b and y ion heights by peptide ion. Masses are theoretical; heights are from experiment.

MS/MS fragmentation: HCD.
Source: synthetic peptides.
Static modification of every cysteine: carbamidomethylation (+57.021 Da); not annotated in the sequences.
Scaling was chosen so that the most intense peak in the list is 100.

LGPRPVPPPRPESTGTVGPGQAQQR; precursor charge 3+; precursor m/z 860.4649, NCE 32
175.119 28 y1
359.224 16 b7²⁺
424.267 42 b4
431.236 12 y3
534.327 46 b10²⁺
620.388 28 b6
647.375 37 b12²⁺
717.441 7 b7
784.406 14 y7
820.449 19 b16²⁺
841.427 55 y8
869.984 32 b17²⁺
898.494 44 b18²⁺
931.977 11 y18²⁺
940.496 16 y9
980.503 82 y19²⁺
1039.561 13 b21²⁺
1075.079 11 b22²⁺
1078.564 100 y21²⁺
1098.565 14 y11
1139.109 19 b23²⁺
1203.138 11 b24²⁺
1286.645 25 y13
1512.740 32 y15

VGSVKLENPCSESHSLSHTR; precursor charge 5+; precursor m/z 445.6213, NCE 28
157.097 8 b2
175.119 3 y1
207.116 1 y3²⁺
244.129 3 b3
276.167 3 y2
308.826 2 y8³⁺
350.690 3 y6²⁺
380.851 1 y10³⁺
413.226 8 y3
414.235 2 b8²⁺
419.220 6 y7²⁺
462.736 12 y8²⁺
466.546 100 y12³⁺
500.258 11 y4
504.560 2 y13³⁺
527.257 5 y9²⁺
570.773 50 y10²⁺
613.342 8 y5
627.967 7 y16³⁺
650.789 25 y11²⁺
660.990 3 y17³⁺
699.315 35 y12²⁺
700.374 11 y6
713.419 3 b7
756.336 2 y13²⁺
827.462 2 b8
924.465 2 y8
1140.539 1 y10

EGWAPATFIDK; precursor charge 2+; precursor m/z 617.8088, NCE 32
147.113 4 y1
187.071 2 b2
262.140 8 y2
373.151 22 b3
375.224 7 y3
396.219 31 y7²⁺
431.737 2 y8²⁺
444.188 12 b4
522.292 8 y4
541.241 1 b5
623.340 12 y5
694.377 9 y6
713.325 1 b7
791.430 100 y7
862.467 25 y8
1048.546 2 y9
1105.568 1 y10

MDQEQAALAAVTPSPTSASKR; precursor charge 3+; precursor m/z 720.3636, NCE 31
175.119 8 y1
247.075 9 b2
325.185 2 y6²⁺
373.711 20 y7²⁺
375.133 13 b3
417.227 7 y8²⁺
465.754 40 y9²⁺
504.176 7 b4
516.278 26 y10²⁺
548.315 2 y5
565.812 3 y11²⁺
601.330 6 y12²⁺
632.234 3 b5
636.849 8 y13²⁺
649.363 3 y6
693.391 6 y14²⁺
703.272 7 b6
728.910 12 y15²⁺
746.416 24 y7
764.428 15 y16²⁺
774.309 13 b7
828.457 13 y17²⁺
833.448 8 y8
887.393 10 b8
892.979 12 y18²⁺
930.500 100 y9
957.008 6 y19²⁺
958.430 9 b9
1014.521 8 y20²⁺
1029.467 11 b10
1031.548 37 y10
1130.616 11 y11
1201.654 8 y12
1272.691 6 y13